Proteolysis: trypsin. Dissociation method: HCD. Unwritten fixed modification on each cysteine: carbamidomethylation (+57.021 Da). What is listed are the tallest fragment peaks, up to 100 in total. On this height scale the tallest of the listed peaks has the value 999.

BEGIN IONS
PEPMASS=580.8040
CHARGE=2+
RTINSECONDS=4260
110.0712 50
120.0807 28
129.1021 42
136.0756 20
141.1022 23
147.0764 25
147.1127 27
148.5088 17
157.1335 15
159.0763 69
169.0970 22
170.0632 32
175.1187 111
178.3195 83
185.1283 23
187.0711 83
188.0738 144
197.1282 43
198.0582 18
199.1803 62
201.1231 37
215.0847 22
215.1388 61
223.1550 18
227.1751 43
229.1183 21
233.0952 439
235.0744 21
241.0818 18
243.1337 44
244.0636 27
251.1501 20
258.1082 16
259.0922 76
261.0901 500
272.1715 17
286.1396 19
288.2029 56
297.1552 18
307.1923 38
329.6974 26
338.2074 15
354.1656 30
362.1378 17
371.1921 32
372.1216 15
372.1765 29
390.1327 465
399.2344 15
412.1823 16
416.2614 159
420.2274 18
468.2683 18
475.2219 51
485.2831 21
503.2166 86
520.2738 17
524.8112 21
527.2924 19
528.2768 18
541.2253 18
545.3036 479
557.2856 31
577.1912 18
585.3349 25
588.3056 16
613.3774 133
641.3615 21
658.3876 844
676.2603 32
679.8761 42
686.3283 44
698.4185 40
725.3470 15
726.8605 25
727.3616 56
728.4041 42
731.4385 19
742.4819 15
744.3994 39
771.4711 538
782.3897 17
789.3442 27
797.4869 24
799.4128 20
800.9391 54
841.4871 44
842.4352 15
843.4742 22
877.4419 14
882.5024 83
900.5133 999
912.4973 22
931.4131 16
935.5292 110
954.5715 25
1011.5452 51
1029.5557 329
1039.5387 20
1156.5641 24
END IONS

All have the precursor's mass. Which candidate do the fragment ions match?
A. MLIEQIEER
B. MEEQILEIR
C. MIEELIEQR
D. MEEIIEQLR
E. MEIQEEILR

D: MEEIIEQLR.

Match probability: 0.99
Annotation:
- y1, 175.1187
- II-28 internal, 199.1803
- EI-28 internal, 215.1388
- II internal, 227.1751
- a2, 233.0952
- EE-18 internal, 241.0818
- EI internal, 243.1337
- EQ internal, 258.1082
- EE internal, 259.0922
- b2, 261.0901
- y2, 288.2029
- y5^2+, 329.6974
- EEI-18 internal, 354.1656
- a3, 362.1378
- IEQ internal, 371.1921
- b3-18, 372.1216
- EEI internal, 372.1765
- b3, 390.1327
- y3-17, 399.2344
- y3, 416.2614
- a4, 475.2219
- b4, 503.2166
- y4-18, 527.2924
- y4-17, 528.2768
- y4, 545.3036
- y5-17, 641.3615
- y5, 658.3876
- y6, 771.4711
- y7-18, 882.5024
- y7, 900.5133
- y8-18, 1011.5452
- y8, 1029.5557